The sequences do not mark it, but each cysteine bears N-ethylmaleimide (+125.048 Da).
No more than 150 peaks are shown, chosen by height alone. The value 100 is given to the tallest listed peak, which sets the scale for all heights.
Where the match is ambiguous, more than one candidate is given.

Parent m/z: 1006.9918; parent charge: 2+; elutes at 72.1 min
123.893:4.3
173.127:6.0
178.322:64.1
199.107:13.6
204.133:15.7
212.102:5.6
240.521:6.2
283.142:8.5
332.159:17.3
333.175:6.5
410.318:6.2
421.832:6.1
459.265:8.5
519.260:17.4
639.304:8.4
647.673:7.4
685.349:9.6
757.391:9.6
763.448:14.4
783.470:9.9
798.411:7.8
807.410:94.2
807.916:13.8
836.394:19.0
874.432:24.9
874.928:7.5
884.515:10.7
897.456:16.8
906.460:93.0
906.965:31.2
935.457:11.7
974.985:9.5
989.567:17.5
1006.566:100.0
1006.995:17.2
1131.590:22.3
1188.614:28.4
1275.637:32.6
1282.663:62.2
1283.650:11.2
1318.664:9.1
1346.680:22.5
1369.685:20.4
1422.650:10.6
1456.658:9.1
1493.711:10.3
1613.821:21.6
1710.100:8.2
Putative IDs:
1) GLVSYM(ox)ASGPVVAM(ox)VWEGK (99%)
Formula: C90H141N21O27S2 | Calculated monoisotopic mass: 2011.9747 Da | Precursor mass error: -2.8 ppm | Share of listed intensity explained: 21% | Bonds covered: 10 of 18 | Precursor neutral mass: 2011.969 Da
Interpreted peaks:
204.133 y2
333.175 y3
519.260 y4
836.394 y7
935.457 y8
1006.995 p++
1131.590 y10
1188.614 y11
1275.637 y12
1346.680 y13
1493.711 y14
Probable co-eluting peptide: SIPTPFSPADDTPAVQGLAK (2+, m/z 1006.52): y8 783.470, y9 884.515, y13 1282.663, y14 1369.685, y16 1613.821

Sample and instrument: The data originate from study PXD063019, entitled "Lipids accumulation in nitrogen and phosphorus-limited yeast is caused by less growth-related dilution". The study's record names Yarrowia lipolytica and Rhodotorula toruloides. Sample conditions: strain: IFO0880; material: cells; method: label-free data-dependent acquisition, Orbitrap Fusion Lumos. Digestion enzyme: trypsin. Which fragmentation method? HCD.